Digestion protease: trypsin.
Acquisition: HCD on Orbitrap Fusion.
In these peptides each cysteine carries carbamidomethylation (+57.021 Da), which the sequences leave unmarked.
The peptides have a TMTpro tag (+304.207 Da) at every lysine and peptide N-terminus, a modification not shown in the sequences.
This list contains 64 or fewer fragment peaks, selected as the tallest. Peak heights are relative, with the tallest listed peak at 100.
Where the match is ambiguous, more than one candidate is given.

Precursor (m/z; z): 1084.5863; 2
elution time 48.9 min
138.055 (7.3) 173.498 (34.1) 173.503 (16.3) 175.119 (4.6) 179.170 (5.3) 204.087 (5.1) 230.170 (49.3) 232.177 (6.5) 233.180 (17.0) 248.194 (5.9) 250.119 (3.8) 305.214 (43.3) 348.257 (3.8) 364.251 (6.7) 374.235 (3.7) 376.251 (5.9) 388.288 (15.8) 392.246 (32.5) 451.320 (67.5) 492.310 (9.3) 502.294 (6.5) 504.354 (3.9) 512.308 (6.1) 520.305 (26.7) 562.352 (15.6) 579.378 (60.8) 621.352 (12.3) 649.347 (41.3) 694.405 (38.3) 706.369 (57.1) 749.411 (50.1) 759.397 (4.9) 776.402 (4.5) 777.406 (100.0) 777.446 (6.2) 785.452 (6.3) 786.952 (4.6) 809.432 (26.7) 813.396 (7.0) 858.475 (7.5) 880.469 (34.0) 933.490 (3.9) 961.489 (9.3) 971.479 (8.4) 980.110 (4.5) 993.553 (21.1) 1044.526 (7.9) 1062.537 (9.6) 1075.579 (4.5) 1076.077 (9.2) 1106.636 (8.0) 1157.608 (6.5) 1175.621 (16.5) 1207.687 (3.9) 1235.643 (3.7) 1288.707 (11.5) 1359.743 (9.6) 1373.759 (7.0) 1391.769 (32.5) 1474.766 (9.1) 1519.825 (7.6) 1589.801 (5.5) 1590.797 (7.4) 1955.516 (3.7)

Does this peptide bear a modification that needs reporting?
None.

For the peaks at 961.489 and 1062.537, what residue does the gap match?
The peaks are 101.048 apart, matching threonine (T) with residue mass 101.048.

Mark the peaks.
y1 +K at 451.320 | y2 +Q at 579.378 | y3 +D at 694.405 | y4 +D at 809.432 | y5 +A at 880.469 | y6 +L at 993.553 | y7 +L at 1106.636 | y8 +T at 1207.687 | y10 +PS at 1391.769 | y12 +GA at 1519.825 | b1 +S at 392.246 | b2 +Q at 520.305 | b3 +E at 649.347 | b4 +G at 706.369 | b5 +A at 777.406 | b7 +PS at 961.489 | b8 +T at 1062.537 | b9 +L at 1175.621 | b10 +L at 1288.707 | b11 +A at 1359.743 | b12 +D at 1474.766 | b13 +D at 1589.801 | y2-NH3 at 562.352 | y10-H2O at 1373.759 | b2-H2O at 502.294 | b5-H2O at 759.397 | b8-H2O at 1044.526 | b9-H2O at 1157.608 | a1 at 364.251 | a2 at 492.310 | a3 at 621.352 | a5 at 749.411 | a7 at 933.490 | parent-H2O^2 at 1075.579 | parent-NH3^2 at 1076.077 | PSTLL internal at 512.308 | whole tag at 305.214 | b13+i at 1590.797

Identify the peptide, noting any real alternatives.
SQEGAPSTLLADDQK
Probability: 0.99
Next best: none

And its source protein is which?
non-specific serine/threonine protein kinase (Ttbk1, A0A8I5ZQS3), residues 886 to 900; it is shared, with other genes numbering 1.

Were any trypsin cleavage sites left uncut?
None present.